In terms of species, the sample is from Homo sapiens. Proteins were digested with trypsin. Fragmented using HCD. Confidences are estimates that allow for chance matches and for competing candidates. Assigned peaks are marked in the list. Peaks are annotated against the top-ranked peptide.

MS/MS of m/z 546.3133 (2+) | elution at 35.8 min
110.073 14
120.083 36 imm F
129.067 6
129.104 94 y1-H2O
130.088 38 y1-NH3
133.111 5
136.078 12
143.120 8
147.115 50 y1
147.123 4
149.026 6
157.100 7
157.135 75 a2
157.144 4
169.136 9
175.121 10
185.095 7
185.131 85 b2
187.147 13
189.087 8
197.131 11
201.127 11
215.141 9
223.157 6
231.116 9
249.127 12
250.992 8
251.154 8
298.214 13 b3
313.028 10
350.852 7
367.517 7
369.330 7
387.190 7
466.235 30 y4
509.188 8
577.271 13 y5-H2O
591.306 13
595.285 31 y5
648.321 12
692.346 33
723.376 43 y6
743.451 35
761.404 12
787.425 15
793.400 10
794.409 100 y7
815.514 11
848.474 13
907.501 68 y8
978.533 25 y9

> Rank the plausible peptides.
* LAIAKEFGDK (0.99)